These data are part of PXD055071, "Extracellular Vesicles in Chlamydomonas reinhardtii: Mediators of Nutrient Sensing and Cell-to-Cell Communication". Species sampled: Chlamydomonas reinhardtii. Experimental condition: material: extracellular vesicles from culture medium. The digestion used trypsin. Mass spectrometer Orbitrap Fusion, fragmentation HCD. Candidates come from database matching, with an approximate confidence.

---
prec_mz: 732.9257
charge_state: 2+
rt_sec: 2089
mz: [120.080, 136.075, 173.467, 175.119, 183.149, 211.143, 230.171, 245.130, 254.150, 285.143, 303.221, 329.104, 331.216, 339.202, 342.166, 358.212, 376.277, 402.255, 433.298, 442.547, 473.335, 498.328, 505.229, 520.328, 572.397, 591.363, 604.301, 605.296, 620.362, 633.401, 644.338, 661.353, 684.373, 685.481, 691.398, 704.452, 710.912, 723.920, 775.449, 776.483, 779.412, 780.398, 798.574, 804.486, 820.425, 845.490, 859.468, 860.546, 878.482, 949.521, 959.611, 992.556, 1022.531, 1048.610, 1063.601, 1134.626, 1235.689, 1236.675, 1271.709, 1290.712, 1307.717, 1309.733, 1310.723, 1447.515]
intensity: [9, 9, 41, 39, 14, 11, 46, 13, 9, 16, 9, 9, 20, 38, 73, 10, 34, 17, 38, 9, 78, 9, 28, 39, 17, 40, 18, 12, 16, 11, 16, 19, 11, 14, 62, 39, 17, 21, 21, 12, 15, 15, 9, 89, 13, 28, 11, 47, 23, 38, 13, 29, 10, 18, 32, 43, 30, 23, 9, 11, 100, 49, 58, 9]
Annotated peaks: 175.119 = y1 +R, 845.490 = y7, 992.556 = y8 +F, 1063.601 = y9 +A, 1134.626 = y10 +A, 331.216 = b1 +(+229.16)-T, 402.255 = b2 +A, 620.362 = b4 +AF, 691.398 = b5 +A, 804.486 = b6 +L, 1048.610 = b8 +PF, 1290.712 = b10 +LE, 644.338 = y5-NH3, 303.221 = a1, 776.483 = a6, 723.920 = p-H2O²⁺, 358.212 = int. LPF, 120.080 = imm F, 230.171 = intact tag
Candidate: (+229.16)-TAAFALPFLER 0.99
Mods: a TMT 6/10/11-plex tag on the N-terminus | Elemental formula: C67[13C]4H110N15[15N]O17 | Mass error: +2.0 ppm | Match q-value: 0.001 | Protein match: DEAD-box ATP-dependent RNA helicase 28 (CHLRE_10g420900v5, A0A2K3D959) | Neutral mass: 1463.837 Da